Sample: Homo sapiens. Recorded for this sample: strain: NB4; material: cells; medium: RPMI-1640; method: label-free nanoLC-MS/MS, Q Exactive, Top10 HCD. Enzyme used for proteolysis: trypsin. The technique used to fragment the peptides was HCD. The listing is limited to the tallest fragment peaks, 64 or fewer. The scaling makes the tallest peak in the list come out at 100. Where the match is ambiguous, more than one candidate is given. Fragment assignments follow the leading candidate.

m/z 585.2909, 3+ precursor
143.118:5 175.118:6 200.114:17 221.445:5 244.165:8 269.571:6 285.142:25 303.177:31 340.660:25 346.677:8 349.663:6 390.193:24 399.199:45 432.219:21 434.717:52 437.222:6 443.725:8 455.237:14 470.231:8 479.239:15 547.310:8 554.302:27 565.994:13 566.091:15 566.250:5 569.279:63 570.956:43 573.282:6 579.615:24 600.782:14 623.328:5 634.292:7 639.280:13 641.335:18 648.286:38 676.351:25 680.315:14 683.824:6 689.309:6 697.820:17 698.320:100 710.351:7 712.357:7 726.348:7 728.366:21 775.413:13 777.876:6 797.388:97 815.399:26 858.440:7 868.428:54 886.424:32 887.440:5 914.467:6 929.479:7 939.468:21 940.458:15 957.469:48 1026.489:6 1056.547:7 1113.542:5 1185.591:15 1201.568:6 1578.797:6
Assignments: 175.118 is y1 | 200.114 is b1 | 285.142 is y4^2 | 303.177 is y2 | 340.660 is y5-18^2 | 349.663 is y5^2 | 390.193 is y6-18^2 | 399.199 is y6^2 | 432.219 is y3 | 434.717 is y7^2 | 437.222 is b4-18 | 443.725 is b9^2 | 455.237 is b4 | 470.231 is y8^2 | 479.239 is b10^2 | 554.302 is b5 | 569.279 is y4 | 579.615 is p-17^3 | 600.782 is y11^2 | 623.328 is b6-18 | 641.335 is b6 | 680.315 is y5-18 | 698.320 is y5 | 710.351 is b7-18 | 726.348 is b14^2 | 728.366 is b7 | 777.876 is y15^2 | 797.388 is y6 | 815.399 is b8 | 858.440 is a9 | 868.428 is y7 | 886.424 is b9 | 929.479 is a10 | 939.468 is y8 | 940.458 is b10-17 | 957.469 is b10 | 1026.489 is y9 | 1056.547 is b11 | 1185.591 is b12
Top candidate: [+43.0058]-RPASVSSSAAVEHEQR [secure]
Mods: carbamylation on the N-terminus; Error: +0.3 ppm; Share of listed intensity explained: 77%; Source protein: Interferon regulatory factor 2-binding protein 2 (IRF2BP2, Q7Z5L9); Taxon: Homo sapiens